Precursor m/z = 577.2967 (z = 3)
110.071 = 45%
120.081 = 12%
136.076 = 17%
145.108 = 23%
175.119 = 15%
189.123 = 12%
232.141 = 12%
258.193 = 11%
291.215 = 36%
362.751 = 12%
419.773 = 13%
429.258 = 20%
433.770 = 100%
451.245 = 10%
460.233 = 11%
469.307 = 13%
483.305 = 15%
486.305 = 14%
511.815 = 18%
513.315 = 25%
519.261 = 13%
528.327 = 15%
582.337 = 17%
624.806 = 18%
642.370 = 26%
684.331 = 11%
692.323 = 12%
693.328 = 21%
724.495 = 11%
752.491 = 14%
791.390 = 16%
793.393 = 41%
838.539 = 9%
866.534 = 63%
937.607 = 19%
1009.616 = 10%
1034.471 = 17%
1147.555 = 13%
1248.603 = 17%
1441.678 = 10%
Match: [iTRAQ4plex]-SLHTLFGDELC[Carbamidomethyl]K[iTRAQ4plex] and a sodium ion in place of a proton (+21.982 Da), position not fixed by the fragments 0.90
Protein match: Albumin (ALB, P02769); Protein positions: 89-100; Taxon: Bos taurus; Measured neutral mass: 1728.868 Da
Identified fragments: immonium H (110.071), immonium F (120.081), whole tag (145.108), b1 (232.141), y1 (291.215), y2 (451.245), y9^2 (624.806), y10-H2O^2 (684.331), y10^2 (693.328), y7 (1034.471), y8 (1147.555), y9 (1248.603)

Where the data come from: Species of origin: Mus musculus. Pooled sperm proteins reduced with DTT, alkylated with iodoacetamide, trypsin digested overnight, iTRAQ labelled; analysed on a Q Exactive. Digested with trypsin. MS instrument: Q Exactive.